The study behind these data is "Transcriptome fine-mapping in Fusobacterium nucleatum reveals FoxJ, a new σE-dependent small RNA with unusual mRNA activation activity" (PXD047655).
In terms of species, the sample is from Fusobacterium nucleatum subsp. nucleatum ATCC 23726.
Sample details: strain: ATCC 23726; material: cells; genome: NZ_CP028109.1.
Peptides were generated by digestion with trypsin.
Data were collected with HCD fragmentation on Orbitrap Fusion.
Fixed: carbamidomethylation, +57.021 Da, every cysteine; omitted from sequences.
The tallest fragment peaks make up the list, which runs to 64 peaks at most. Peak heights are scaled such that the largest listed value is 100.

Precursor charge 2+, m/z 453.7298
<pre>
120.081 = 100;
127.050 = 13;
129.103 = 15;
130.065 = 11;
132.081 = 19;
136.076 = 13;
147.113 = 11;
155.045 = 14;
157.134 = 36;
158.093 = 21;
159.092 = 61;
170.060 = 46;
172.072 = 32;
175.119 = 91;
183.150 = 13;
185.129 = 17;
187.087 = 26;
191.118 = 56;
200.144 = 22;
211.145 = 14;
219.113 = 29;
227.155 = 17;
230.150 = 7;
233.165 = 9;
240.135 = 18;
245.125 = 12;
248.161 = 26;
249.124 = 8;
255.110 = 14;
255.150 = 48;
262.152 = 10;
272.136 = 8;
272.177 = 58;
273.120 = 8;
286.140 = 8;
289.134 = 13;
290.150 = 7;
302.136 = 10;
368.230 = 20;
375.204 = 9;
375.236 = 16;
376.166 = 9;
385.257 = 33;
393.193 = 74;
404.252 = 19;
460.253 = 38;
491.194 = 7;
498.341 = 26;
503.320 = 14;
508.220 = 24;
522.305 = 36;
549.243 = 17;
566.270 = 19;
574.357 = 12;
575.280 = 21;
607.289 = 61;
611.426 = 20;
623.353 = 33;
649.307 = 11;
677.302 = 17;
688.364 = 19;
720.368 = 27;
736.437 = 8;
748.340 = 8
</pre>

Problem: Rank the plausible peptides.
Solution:
#1 WIVDSMR (0.99)

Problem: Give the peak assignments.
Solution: 175.12: y1; 393.19: y3; 159.09: Imm-W; 607.29: y5; 272.18: a2; 720.37: y6; 508.22: y4; 158.09: y1-NH3; 289.13: y2-NH3; 302.14: int. VDS; 376.17: y3-NH3; 491.19: y4-NH3
Apparently also in the isolation window: GNLTFLSR, 2+, precursor 454.25. Ions: 172.07: b2; 262.15: y2; 375.24: y3; 522.31: y4; 623.35: y5; 736.44: y6